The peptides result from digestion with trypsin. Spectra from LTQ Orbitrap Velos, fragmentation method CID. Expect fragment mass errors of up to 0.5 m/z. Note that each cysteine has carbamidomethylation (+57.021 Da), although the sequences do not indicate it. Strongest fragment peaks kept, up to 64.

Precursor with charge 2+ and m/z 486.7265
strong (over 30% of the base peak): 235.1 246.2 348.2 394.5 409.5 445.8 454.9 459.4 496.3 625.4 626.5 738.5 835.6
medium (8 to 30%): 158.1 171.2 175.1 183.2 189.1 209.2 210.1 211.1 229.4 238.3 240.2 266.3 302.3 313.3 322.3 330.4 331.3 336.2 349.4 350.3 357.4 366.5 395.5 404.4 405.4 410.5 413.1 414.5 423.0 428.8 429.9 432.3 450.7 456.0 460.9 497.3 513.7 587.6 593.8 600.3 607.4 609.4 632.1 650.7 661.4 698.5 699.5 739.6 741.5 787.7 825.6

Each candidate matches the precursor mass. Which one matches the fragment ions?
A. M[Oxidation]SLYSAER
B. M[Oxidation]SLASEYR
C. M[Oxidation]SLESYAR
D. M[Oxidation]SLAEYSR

Option C.

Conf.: secure
Annotated peaks:
175.1	y1 +R
246.2	y2 +A
409.5	y3 +Y
496.3	y4 +S
625.4	y5 +E
313.3	y5^2
738.5	y6 +L
825.6	y7 +S
235.1	b2 +M[Oxidation]S
348.2	b3 +L
158.1	y1-17
410.5	y3+i
497.3	y4+i
626.5	y5+i
739.6	y6+i